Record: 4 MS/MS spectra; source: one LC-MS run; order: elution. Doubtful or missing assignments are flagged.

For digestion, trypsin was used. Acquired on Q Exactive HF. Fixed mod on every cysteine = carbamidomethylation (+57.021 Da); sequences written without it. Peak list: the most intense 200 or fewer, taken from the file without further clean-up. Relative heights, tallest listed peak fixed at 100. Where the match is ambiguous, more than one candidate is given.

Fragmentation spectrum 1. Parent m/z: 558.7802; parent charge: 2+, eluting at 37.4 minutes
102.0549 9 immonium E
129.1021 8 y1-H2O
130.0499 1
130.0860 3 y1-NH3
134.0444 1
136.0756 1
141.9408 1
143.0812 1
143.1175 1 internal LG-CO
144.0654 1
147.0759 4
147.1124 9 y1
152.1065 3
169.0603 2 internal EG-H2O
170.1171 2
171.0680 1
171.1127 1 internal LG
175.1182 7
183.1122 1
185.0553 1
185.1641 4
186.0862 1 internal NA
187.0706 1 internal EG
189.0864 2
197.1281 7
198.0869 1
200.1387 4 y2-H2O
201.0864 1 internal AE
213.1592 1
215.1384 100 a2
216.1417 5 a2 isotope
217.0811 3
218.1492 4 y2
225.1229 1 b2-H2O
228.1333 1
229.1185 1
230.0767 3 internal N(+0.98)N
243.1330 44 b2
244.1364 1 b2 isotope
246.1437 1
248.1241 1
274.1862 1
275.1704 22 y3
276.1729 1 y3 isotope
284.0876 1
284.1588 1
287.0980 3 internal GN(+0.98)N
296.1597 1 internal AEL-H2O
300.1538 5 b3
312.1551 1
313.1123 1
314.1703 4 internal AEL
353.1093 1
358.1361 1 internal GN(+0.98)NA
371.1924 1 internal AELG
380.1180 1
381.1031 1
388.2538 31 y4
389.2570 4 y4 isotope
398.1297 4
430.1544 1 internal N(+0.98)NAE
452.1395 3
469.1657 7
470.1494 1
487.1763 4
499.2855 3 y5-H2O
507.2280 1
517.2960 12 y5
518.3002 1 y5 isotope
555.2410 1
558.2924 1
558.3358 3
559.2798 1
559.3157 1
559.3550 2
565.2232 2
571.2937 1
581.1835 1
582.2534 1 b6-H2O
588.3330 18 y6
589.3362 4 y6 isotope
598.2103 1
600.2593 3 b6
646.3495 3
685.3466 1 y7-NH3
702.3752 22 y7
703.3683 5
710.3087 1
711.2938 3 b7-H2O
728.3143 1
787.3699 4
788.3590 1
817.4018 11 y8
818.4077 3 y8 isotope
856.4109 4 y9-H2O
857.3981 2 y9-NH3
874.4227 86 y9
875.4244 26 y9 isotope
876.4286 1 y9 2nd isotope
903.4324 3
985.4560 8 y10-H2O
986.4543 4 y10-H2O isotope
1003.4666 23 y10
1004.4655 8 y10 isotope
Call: LEGN(+0.98)NAELGAK, fairly confident; or LEGNN(+0.98)AELGAK, doubtful
The doubt is over which residue is modified.
Calculated mass: 1115.5459 Da | Precursor error: -0.0 ppm | Observed mass: 1115.546 Da

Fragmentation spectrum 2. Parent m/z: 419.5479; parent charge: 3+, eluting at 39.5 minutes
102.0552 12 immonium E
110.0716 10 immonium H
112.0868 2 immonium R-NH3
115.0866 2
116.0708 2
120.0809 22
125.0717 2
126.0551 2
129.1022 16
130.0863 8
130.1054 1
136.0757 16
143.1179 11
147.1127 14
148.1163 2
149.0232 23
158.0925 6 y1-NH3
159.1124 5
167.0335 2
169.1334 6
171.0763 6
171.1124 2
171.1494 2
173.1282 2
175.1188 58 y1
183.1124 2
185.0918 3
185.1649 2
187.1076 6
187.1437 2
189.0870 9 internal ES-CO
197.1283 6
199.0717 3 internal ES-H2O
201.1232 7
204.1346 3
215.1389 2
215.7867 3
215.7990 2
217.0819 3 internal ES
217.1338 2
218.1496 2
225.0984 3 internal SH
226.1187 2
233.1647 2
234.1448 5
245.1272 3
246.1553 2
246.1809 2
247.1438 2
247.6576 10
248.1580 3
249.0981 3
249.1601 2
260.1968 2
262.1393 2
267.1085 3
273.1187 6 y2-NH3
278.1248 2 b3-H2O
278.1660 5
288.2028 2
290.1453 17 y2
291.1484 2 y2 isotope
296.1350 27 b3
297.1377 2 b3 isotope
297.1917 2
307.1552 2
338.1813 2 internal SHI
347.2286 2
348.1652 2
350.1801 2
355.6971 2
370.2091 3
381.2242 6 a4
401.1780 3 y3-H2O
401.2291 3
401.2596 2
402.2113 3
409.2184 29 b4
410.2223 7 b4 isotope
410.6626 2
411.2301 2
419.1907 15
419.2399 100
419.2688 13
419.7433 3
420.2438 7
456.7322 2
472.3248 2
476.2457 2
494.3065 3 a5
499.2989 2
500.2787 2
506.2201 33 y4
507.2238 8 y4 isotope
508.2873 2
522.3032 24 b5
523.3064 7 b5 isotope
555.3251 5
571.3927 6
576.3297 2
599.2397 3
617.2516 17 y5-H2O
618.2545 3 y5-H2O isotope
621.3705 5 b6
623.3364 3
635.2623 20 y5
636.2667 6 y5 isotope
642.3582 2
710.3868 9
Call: ASHILVESEDR selected as M+1, confident
Calculated mass: 1254.6204 Da | Observed mass: 1255.622 Da (M+1 peak)

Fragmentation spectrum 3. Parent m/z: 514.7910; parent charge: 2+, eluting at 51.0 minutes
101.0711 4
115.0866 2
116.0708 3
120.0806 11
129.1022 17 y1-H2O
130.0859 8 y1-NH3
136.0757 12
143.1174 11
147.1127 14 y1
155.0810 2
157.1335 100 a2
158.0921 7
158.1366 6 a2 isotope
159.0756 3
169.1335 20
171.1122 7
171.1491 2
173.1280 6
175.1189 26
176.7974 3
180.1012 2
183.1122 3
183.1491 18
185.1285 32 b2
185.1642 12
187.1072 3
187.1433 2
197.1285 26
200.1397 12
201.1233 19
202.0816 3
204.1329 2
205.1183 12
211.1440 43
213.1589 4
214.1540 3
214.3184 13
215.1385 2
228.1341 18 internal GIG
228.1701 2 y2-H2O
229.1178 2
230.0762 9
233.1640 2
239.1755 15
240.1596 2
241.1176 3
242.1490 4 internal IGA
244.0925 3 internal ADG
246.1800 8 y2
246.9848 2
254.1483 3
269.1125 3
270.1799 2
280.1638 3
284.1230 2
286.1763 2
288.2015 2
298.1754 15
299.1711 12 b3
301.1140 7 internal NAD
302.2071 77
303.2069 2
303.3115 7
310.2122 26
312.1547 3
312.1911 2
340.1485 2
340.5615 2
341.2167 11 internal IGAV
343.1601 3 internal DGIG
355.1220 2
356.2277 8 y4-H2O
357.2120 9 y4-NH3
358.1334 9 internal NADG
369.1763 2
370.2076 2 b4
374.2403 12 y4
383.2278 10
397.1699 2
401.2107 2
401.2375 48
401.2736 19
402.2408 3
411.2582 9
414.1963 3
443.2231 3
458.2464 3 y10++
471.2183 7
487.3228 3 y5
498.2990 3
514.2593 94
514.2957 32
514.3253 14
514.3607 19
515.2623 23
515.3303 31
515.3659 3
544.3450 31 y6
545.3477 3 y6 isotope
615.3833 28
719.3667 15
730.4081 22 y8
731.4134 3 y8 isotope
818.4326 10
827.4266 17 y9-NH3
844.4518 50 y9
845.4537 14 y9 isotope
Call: LANADGIGAVK, leaning
Observed mass: 1027.567 Da

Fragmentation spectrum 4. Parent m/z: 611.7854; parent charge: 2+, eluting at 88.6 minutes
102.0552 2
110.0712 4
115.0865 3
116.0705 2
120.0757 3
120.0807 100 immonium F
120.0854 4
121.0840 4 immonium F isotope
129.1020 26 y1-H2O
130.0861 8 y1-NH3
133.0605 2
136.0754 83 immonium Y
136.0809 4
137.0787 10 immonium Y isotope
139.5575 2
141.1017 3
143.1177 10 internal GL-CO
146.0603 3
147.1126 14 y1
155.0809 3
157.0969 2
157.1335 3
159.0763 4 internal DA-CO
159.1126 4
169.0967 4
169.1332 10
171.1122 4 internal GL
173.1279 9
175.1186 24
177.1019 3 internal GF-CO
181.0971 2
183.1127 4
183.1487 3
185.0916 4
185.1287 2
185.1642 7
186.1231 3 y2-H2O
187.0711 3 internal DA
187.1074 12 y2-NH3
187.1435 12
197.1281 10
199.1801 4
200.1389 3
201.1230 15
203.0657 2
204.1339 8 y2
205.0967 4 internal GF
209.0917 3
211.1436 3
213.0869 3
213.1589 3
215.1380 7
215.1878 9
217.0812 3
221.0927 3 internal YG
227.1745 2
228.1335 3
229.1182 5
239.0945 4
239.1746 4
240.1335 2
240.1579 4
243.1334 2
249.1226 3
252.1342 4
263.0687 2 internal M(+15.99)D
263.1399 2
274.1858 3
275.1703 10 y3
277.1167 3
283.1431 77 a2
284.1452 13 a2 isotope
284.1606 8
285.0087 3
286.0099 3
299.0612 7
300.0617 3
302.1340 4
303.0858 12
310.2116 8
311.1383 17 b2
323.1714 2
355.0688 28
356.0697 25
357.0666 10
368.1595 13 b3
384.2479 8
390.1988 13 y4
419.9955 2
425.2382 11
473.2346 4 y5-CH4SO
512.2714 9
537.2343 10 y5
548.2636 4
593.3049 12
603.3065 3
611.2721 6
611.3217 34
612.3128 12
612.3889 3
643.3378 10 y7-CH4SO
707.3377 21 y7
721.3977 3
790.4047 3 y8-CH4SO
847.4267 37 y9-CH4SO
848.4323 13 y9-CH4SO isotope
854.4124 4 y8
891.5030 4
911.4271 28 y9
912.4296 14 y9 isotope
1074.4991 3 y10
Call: FYGFGLM(+15.99)DAGK selected as M+1, confident
Calculated mass: 1220.5536 Da | Observed mass: 1221.556 Da (M+1 peak)